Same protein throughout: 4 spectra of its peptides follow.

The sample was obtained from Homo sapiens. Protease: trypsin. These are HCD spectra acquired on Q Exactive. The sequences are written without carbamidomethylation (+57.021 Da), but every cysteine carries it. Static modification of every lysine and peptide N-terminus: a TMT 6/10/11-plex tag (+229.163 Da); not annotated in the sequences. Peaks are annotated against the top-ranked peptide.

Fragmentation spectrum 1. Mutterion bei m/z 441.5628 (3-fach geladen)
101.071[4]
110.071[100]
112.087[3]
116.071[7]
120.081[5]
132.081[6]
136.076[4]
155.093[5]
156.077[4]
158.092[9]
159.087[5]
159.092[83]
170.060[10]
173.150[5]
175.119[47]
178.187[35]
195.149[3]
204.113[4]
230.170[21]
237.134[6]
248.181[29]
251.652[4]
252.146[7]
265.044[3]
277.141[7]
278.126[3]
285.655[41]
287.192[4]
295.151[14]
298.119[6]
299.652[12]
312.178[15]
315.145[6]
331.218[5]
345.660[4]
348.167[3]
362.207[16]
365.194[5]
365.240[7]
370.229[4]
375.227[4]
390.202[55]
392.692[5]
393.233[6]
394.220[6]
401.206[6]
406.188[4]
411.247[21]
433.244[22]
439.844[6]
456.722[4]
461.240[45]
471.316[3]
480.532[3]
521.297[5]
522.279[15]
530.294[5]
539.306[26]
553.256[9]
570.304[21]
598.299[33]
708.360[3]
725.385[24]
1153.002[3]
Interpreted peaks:
101.071 → immonium Q
110.071 → immonium H
112.087 → immonium R-17
158.092 → y1-17
159.092 → immonium W
175.119 → y1
230.170 → intact tag
237.134 → VH internal
295.151 → y2-17
299.652 → b3^2+
312.178 → y2
315.145 → WQ internal
362.207 → a1
365.194 → QVH internal
390.202 → b1
392.692 → b4^2+
393.233 → y3-18
394.220 → y3-17
411.247 → y3
433.244 → a2
456.722 → b5^2+
461.240 → b2
521.297 → y4-18
522.279 → y4-17
539.306 → y4
570.304 → a3
598.299 → b3
708.360 → y5-17
725.385 → y5
Sequence: CAHWQVHR [confident, 99%]

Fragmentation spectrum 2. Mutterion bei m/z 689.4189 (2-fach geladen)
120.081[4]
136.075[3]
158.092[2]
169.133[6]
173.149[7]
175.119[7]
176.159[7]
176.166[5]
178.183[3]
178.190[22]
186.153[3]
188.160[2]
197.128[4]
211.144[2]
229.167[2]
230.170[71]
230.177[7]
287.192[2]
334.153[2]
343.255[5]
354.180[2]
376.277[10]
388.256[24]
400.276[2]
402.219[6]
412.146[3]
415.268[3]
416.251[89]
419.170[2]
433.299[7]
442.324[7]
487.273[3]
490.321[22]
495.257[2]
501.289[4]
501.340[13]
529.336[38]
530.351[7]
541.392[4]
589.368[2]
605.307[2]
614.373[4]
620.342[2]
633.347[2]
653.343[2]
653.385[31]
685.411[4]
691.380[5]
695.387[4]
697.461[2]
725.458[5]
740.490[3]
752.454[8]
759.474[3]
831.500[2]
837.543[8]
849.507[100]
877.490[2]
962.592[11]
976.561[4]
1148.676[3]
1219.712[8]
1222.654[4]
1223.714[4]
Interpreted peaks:
136.075 → immonium Y
169.133 → PV-28 internal
197.128 → PV internal
211.144 → IP internal
230.170 → intact tag
376.277 → y1
388.256 → a1
416.251 → b1
433.299 → y2
490.321 → y3
501.340 → a2
529.336 → b2
653.385 → y4
697.461 → a4
725.458 → b4
752.454 → y5
849.507 → y6
962.592 → y7
Sequence: WIPVYGGK [confident, 99%]

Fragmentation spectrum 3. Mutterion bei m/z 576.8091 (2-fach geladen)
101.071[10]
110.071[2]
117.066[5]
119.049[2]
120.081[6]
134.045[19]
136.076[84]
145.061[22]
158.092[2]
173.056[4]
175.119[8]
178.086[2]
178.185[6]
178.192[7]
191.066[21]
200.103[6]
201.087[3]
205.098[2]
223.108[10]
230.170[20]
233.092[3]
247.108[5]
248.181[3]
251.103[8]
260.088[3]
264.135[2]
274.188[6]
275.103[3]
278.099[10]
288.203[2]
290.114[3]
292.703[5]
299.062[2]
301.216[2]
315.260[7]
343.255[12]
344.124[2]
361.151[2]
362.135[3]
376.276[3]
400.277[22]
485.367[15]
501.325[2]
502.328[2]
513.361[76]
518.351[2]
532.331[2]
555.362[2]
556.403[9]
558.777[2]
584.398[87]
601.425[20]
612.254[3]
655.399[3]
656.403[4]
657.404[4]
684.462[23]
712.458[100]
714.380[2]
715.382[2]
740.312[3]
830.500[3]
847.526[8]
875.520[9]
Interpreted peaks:
101.071 → immonium Q
117.066 → SG-28 internal
134.045 → y1
136.076 → immonium Y
145.061 → SG internal
173.056 → y2-18
191.066 → y2
200.103 → AQ internal
223.108 → YS-28 internal
230.170 → intact tag
233.092 → YS-18 internal
251.103 → YS internal
260.088 → y3-18
278.099 → y3
315.260 → a1
343.255 → b1
400.277 → b2
485.367 → a3
513.361 → b3
556.403 → a4
584.398 → b4
684.462 → a5
712.458 → b5
847.526 → a6
875.520 → b6
Sequence: IGLAQYSGD [confident, 99%]

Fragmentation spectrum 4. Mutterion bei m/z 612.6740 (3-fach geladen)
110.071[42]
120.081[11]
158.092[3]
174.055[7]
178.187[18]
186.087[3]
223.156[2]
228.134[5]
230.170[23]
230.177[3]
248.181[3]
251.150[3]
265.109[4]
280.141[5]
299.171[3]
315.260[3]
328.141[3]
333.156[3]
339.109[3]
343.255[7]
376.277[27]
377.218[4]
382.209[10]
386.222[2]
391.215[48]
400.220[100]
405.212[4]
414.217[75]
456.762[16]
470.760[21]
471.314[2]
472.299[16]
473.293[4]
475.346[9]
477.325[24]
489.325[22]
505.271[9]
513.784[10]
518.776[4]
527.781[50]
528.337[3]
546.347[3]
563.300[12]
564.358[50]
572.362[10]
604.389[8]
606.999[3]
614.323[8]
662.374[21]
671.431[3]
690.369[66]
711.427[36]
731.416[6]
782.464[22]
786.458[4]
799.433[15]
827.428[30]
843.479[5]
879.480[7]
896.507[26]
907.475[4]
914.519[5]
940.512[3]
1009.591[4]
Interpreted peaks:
110.071 → immonium H
120.081 → immonium F
158.092 → NA-28 internal
186.087 → NA internal
223.156 → HL-28 internal
228.134 → LN internal
230.170 → intact tag
251.150 → HL internal
299.171 → LNA internal
315.260 → a1
333.156 → NAF internal
343.255 → b1
376.277 → y1
405.212 → b4-18^2+
414.217 → b4^2+
470.760 → b5^2+
472.299 → b2
477.325 → y2
518.776 → b6-18^2+
527.781 → b6^2+
546.347 → y3-18
563.300 → b7^2+
564.358 → y3
606.999 → parent-17^3+
662.374 → a3
690.369 → b3
711.427 → y4
782.464 → y5
799.433 → a4
827.428 → b4
879.480 → y6-17
896.507 → y6
940.512 → b5
1009.591 → y7
Sequence: IEW[Dioxidation]HLNAFSTK [probable, 90%]

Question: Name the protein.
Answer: Collagen alpha-1(XIV) chain (COL14A1, Q05707).